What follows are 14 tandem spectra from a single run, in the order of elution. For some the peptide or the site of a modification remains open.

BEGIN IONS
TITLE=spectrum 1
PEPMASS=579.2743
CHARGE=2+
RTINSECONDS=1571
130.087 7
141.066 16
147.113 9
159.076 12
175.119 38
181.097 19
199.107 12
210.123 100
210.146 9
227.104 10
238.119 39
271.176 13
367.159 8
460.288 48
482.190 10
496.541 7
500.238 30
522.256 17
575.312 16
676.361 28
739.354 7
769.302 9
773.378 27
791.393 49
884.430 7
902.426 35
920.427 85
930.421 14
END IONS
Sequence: GTPE[Dehydrated]DTDATIR (more likely than not) / GTPED[Dehydrated]TDATIR (less likely)
The doubt is over which residue is modified.
What each peak is for the first candidate: 141.066 is b2-H2O+, 159.076 is b2+, 175.119 is y1+, 181.097 is internal TP-H2O, 199.107 is internal TP, 238.119 is b3-H2O+, 271.176 is y2-NH3+, 367.159 is b4+, 460.288 is y4+, 482.190 is b5+, 500.238 is y9++, 575.312 is y5+, 676.361 is y6+, 769.302 is b8+, 773.378 is y7-H2O+, 791.393 is y7+, 902.426 is y8+

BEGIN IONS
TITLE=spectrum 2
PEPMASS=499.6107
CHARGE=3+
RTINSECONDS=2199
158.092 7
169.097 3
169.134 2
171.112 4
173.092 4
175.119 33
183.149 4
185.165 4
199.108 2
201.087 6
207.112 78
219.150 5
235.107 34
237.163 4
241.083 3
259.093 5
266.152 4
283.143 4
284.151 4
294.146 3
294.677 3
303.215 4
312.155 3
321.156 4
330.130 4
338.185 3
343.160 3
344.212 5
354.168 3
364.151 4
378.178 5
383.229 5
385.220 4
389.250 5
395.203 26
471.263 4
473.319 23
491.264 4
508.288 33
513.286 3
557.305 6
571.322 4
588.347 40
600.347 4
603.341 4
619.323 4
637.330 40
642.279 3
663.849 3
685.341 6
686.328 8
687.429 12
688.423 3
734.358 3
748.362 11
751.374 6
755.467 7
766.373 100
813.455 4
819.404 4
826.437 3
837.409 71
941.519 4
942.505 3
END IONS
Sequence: unidentified

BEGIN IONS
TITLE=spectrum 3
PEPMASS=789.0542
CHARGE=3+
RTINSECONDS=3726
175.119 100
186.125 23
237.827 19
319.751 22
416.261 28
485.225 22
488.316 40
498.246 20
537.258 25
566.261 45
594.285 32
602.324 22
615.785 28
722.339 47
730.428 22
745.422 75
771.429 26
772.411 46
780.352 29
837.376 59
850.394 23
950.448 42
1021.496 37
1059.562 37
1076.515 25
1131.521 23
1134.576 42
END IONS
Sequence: TSTTSHQPQYVLALDQGTSSSR isolated at M+1 (highly likely)
Modifications: none | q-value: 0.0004 | Order not shown by the fragments: T1-Y10, T18-S21
What each peak is: 175.119 is y1+, 537.258 is y5+, 566.261 is b10++, 594.285 is y6+, 615.785 is b11++, 722.339 is y7+, 837.376 is y8+, 950.448 is y9+, 1021.496 is y10+, 1131.521 is b10+, 1134.576 is y11+

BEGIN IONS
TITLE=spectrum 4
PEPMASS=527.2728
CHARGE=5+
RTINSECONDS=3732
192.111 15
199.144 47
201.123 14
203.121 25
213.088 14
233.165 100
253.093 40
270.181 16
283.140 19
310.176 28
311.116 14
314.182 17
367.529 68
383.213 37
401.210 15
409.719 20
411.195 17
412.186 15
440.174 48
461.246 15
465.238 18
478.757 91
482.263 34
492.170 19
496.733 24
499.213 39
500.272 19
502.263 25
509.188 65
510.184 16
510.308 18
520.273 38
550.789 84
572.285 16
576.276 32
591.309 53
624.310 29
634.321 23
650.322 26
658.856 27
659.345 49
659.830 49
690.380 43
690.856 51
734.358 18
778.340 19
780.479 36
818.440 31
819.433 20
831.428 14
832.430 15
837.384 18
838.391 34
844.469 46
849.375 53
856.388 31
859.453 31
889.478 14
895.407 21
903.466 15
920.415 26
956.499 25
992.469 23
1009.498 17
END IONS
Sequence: LGVETIAVDRYENAPGQQVAHHAR isolated at M+1 (highly likely)
Modifications: none | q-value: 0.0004 | Order not shown by the fragments: L1-V3, E4-T5, I6-A14, G16-Q17, H22-R24
What each peak is: 192.111 is y3++, 270.181 is b3+, 283.140 is internal NAP, 367.529 is y10+++, 383.213 is y3+, 401.210 is y7-NH3++, 409.719 is y7++, 411.195 is internal PGQQ, 412.186 is internal ENAP, 465.238 is y8-NH3++, 482.263 is b5-H2O+, 500.272 is b5+, 502.263 is y9++, 520.273 is y4+, 550.789 is y10++, 591.309 is y5+, 690.380 is y6+, 818.440 is y7+

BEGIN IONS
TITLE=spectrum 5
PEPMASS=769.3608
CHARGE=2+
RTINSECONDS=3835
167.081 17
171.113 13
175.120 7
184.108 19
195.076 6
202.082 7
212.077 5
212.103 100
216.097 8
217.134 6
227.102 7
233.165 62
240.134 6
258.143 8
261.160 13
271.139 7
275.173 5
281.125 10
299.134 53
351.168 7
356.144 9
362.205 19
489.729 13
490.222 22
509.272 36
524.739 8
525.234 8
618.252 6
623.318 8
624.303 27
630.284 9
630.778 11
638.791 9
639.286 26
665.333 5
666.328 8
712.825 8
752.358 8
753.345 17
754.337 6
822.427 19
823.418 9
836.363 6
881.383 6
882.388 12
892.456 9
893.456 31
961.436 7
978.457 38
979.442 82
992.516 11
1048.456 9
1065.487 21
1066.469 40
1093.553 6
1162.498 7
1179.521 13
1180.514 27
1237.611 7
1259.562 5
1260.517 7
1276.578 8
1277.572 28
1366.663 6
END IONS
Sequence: IFPNSPEEN[Deamidated]FSQK (almost certain)
Modifications: deamidation on N9 | Error: -1.7 ppm | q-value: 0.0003 | Order not shown by the fragments: Q12-K13
What each peak is: 184.108 is internal PN-CO, 202.082 is internal NS, 212.103 is internal PN, 216.097 is internal SQ, 227.102 is internal PE, 233.165 is a2+, 258.143 is y2-NH3+, 261.160 is b2+, 275.173 is y2+, 281.125 is internal PNS-H2O, 299.134 is internal PNS, 356.144 is internal PEE, 362.205 is y3+, 490.222 is y8++, 509.272 is y4+, 524.739 is y9-H2O++, 525.234 is y9-NH3++, 624.303 is y5+, 630.284 is y11-H2O++, 630.778 is y11-NH3++, 639.286 is y11++, 712.825 is y12++, 753.345 is y6+, 882.388 is y7+, 961.436 is y8-H2O+, 979.442 is y8+, 1048.456 is y9-H2O+, 1066.469 is y9+, 1162.498 is y10-H2O+, 1180.514 is y10+, 1259.562 is y11-H2O+, 1277.572 is y11+

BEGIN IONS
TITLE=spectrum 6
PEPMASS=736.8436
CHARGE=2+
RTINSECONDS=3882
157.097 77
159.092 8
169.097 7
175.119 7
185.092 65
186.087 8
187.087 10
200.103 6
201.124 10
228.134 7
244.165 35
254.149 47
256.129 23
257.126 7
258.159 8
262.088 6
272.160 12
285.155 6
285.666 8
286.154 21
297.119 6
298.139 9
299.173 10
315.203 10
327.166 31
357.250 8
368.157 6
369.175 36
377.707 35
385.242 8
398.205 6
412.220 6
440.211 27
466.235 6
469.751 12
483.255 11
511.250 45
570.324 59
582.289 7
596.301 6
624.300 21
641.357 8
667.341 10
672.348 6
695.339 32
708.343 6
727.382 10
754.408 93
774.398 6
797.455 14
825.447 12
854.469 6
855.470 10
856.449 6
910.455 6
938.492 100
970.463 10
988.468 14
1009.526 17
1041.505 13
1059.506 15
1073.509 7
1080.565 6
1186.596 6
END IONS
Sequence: GAEAAYTTW[Oxidation]PAYR (less likely)
What each peak is: 159.092 is W immonium, 175.119 is y1+, 708.343 is y5+, 910.455 is y7+, 1073.509 is y8+

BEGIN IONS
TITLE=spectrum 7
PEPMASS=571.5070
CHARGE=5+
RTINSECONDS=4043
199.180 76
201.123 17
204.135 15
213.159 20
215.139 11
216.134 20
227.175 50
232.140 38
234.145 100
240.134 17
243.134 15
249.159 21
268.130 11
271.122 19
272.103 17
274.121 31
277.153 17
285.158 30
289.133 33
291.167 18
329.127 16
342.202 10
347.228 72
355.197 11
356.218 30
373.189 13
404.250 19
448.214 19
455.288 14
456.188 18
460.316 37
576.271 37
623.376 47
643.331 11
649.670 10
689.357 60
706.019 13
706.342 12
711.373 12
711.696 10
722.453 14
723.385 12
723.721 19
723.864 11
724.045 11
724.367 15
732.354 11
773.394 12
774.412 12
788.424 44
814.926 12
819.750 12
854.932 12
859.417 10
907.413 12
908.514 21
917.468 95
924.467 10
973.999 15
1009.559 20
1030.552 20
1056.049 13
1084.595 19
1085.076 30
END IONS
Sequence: GQVLC[Carbamidomethyl]KPGSIK[Carbamidomethyl]PHTHFTGEVYILSK (less likely) / GQVLC[Carbamidomethyl]K[Carbamidomethyl]PGSIKPHTHFTGEVYILSK (less likely)
The doubt is over which residue is modified.
What each peak is for the first candidate: 216.134 is y2-H2O+, 234.145 is y2+, 268.130 is b3-NH3+, 285.158 is b3+, 347.228 is y3+, 355.197 is internal PGSI, 373.189 is internal VLC[Carbamidomethyl], 460.316 is y4+, 623.376 is y5+, 689.357 is y12-NH3++, 711.373 is b19+++, 722.453 is y6+, 723.385 is y19+++, 723.721 is y19+++ 13C, 814.926 is y14++, 908.514 is y8+, 1009.559 is y9+, 1084.595 is y19++

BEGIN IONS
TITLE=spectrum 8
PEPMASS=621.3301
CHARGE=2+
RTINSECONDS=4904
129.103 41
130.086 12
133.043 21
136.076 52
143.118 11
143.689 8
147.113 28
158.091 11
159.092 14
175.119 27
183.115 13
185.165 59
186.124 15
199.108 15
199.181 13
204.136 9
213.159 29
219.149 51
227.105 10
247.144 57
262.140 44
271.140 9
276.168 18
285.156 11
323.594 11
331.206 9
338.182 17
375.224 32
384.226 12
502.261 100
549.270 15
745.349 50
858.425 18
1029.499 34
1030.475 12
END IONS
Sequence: LVGNLGADPETR (almost certain)
Modifications: none | Error: +3.6 ppm | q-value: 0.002 | Order not shown by the fragments: L1-V2, G3-N4, G6-D8, P9-E10
What each peak is: 158.091 is y1-NH3+, 175.119 is y1+, 185.165 is a2+, 213.159 is b2+, 271.140 is internal VGN, 276.168 is y2+, 285.156 is internal GNL, 384.226 is b4+, 502.261 is y4+, 745.349 is y7+, 858.425 is y8+, 1029.499 is y10+

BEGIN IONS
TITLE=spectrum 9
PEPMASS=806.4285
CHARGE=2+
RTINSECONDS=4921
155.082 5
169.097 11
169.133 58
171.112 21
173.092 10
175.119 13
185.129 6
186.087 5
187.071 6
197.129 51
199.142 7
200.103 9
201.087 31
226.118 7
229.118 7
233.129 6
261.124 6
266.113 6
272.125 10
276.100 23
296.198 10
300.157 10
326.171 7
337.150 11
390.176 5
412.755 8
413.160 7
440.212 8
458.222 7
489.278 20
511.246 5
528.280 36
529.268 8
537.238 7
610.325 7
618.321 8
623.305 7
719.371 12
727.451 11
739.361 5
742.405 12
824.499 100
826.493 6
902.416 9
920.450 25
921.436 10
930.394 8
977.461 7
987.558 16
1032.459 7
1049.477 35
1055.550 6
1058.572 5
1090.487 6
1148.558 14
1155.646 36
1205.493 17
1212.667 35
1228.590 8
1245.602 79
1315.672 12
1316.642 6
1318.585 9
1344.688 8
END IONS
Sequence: AEAQGPAYPPALTGLR (almost certain)
Modifications: none | Error: +0.5 ppm | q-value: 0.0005 | Order not shown by the fragments: A1-E2, P6-A7, P10-L15
What each peak is: 173.092 is a2+, 175.119 is y1+, 201.087 is b2+, 226.118 is internal GPA, 272.125 is b3+, 412.755 is y8++, 537.238 is b6-NH3+, 727.451 is y7+, 824.499 is y8+, 987.558 is y9+, 1148.558 is b12-H2O+, 1155.646 is y11+, 1212.667 is y12+

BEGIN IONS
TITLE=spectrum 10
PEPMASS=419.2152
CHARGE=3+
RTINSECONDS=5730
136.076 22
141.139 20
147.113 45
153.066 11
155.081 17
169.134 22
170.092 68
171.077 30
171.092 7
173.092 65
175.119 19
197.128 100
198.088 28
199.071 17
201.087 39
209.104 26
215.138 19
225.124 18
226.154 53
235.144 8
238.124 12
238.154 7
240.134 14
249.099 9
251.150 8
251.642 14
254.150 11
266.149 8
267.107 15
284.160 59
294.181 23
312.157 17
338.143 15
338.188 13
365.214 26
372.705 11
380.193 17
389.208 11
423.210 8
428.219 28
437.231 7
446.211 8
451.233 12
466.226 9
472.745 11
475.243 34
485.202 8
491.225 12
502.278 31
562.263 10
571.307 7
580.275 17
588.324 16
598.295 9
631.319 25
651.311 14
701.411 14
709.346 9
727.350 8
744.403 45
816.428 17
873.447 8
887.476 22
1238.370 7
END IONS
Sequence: DT[Dehydrated]LAELEHAFK (about even) / D[Dehydrated]TLAELEHAFK (less likely)
The doubt is over which residue is modified.
What each peak is for the first candidate: 147.113 is y1+, 171.077 is a2+, 199.071 is b2+, 251.642 is y4++, 284.160 is a3+, 294.181 is y2+, 312.157 is b3+, 338.143 is internal EHA, 372.705 is y6++, 380.193 is internal LEH, 428.219 is y7-H2O++, 437.231 is y7++, 446.211 is b8++, 451.233 is internal LEHA, 472.745 is y8++, 502.278 is y4+, 631.319 is y5+, 744.403 is y6+, 873.447 is y7+

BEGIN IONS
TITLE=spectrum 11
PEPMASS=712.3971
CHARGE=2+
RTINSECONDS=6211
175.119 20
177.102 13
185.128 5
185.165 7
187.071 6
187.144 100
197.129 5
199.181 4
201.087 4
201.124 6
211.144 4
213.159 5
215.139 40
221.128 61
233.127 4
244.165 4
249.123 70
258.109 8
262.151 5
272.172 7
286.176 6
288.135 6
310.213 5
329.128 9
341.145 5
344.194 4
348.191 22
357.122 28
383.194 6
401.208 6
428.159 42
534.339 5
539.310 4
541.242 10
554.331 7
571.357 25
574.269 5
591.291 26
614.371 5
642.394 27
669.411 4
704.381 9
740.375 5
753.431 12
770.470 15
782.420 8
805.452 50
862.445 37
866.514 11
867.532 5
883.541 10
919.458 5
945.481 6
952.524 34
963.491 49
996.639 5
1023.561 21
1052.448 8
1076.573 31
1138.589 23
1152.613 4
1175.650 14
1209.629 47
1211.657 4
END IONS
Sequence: C[Carbamidomethyl]N[Ammonia-loss]VALITLAGRPR (more likely than not)
What each peak is: 175.119 is y1+, 272.172 is y2+, 329.128 is a3+, 357.122 is b3+, 428.159 is b4+, 534.339 is y10++, 539.310 is y5-NH3+, 541.242 is b5+, 669.411 is y6+, 753.431 is y7-NH3+, 770.470 is y7+, 866.514 is y8-NH3+, 883.541 is y8+, 996.639 is y9+, 1152.613 is b11+

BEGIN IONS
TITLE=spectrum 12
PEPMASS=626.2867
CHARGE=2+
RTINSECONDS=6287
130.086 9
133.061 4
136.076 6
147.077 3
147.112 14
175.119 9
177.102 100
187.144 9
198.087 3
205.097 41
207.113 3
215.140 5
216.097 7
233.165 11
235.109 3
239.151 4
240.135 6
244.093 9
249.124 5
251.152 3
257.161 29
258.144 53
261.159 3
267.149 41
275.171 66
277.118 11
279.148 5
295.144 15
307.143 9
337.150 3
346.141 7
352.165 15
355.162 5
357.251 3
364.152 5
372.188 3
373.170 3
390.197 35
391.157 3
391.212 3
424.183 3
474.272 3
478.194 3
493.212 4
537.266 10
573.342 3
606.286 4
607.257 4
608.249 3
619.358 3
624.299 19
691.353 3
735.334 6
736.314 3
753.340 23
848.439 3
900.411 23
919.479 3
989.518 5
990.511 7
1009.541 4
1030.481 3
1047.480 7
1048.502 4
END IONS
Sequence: GFFFESFN[Deamidated]QK (almost certain)
Modifications: deamidation on N8 | Error: -1.6 ppm | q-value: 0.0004 | Order not shown by the fragments: G1-F2
What each peak is: 130.086 is y1-NH3+, 147.112 is y1+, 177.102 is a2+, 205.097 is b2+, 207.113 is internal SF-CO, 216.097 is internal N[Deamidated]Q-CO, 235.109 is internal SF, 244.093 is internal N[Deamidated]Q, 249.124 is internal FE-CO, 257.161 is y2-H2O+, 258.144 is y2-NH3+, 267.149 is internal FF-CO, 275.171 is y2+, 277.118 is internal FE, 295.144 is internal FF, 346.141 is internal FES-H2O, 352.165 is b3+, 364.152 is internal FES, 372.188 is y3-H2O+, 373.170 is y3-NH3+, 390.197 is y3+, 424.183 is internal FFE, 478.194 is internal SFN[Deamidated]Q, 537.266 is y4+, 606.286 is y5-H2O+, 624.299 is y5+, 735.334 is y6-H2O+, 736.314 is y6-NH3+, 753.340 is y6+, 900.411 is y7+, 1047.480 is y8+

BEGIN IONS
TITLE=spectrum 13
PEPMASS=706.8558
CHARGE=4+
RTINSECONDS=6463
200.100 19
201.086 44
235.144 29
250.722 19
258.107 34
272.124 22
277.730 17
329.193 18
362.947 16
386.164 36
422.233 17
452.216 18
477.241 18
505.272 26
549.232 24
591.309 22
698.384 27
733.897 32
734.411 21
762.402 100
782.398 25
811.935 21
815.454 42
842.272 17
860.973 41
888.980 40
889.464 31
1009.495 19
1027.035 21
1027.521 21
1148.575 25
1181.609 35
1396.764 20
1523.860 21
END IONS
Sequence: DAAQYVAEAEGPVGATITAH[Carbamidomethyl]HLLYNR (less likely)
What each peak is: 201.086 is internal AE, 258.107 is b3+, 272.124 is internal AEA, 386.164 is b4+, 505.272 is y7++, 549.232 is b5+, 591.309 is y9++, 698.384 is y11++, 733.897 is y12++, 762.402 is y13++, 811.935 is y14++, 815.454 is y6+, 888.980 is y16++, 1181.609 is y9+

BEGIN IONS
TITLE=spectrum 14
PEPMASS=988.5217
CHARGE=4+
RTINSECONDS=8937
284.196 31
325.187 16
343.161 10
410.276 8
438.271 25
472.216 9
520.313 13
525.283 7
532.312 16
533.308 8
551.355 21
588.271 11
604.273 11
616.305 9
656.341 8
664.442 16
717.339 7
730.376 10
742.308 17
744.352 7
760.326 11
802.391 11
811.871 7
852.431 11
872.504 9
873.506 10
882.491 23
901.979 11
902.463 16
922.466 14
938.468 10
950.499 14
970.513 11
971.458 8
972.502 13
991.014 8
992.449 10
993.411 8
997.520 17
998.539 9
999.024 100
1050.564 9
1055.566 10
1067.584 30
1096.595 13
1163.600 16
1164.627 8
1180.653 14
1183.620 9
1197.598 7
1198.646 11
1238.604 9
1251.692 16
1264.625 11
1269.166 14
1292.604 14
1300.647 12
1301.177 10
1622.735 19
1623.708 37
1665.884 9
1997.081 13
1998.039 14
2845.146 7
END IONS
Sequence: IPNLLIN[Deamidated]GSSGIAVGM[Oxidation]ATNIPPHNLNEVVDAC[Carbamidomethyl]LHLLR isolated at M+1 (highly likely)
Modifications: deamidation on N7, oxidation on M16 and carbamidomethylation on C32 | Order not shown by the fragments: I1-N3, N7-G11, G15-M16, A17-N19, N24-V28, A31-R37
What each peak is: 284.196 is internal IAV, 325.187 is b3+, 343.161 is internal NEV, 410.276 is a4+, 438.271 is b4+, 551.355 is b5+, 664.442 is b6+, 882.491 is y7+, 901.979 is y15++, 950.499 is y16++, 997.520 is y8+, 999.024 is y17++, 1050.564 is b11-NH3+, 1055.566 is y18++, 1067.584 is b11+, 1096.595 is y9+, 1180.653 is b12+, 1198.646 is y21++, 1251.692 is b13+, 1300.647 is y23++, 1665.884 is y14+

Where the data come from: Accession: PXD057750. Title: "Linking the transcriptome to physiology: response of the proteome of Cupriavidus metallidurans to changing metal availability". In terms of species, the sample is from Cupriavidus metallidurans CH34. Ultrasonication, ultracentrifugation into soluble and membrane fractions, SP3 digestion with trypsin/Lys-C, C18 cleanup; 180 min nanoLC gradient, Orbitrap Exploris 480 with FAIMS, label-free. Recorded for this sample: medium: Tris-buffered mineral salt medium with sodium gluconate. Cleaved with trypsin. The measurements used Orbitrap Exploris 480 as the mass spectrometer and HCD for fragmentation.